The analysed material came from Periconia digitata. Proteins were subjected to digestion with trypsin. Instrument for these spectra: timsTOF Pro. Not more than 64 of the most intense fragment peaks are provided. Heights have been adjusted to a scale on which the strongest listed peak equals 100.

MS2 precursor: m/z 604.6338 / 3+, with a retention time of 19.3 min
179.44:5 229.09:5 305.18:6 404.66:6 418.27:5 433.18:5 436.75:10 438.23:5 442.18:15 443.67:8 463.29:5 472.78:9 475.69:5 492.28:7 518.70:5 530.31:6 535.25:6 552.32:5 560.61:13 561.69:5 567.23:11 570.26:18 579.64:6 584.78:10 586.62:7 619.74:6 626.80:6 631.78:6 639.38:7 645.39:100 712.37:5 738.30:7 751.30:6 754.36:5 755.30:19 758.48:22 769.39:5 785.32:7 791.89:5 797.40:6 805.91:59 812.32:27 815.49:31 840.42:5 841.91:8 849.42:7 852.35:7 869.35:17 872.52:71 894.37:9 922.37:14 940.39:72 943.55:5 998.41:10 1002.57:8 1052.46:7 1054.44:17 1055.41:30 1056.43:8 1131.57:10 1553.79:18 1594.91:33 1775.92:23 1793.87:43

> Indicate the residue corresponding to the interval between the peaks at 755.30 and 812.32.
For a gap of 57.02, the match is glycine (G), with residue mass 57.02.

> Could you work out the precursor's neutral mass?
1810.880 Da. Working: subtract the proton mass 1.00728 from the m/z, then multiply by 3.

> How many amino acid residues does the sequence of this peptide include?
The peptide is 22 residues long.

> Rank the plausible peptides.
GGSGGGHTGSGGAGGLLNLASK
Confidence: confident, 99%

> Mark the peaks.
y3 (305.18), y4 (418.27), y11-NH3++ (492.28), b15-H2O++ (518.70), y6 (645.39), b19++ (754.36), b10 (755.30), y7 (758.48), y19-NH3++ (797.40), y19++ (805.91), b11 (812.32), y8 (815.49), y20-H2O++ (840.42), y20++ (849.42), b12 (869.35), y9 (872.52), b13-H2O (922.37), b13 (940.39), y10 (943.55), b15 (1054.44), y18 (1553.79)

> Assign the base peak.
The peak at m/z 645.39 is the ion y6, which here means the last 6 residues (LNLASK), charge 1+.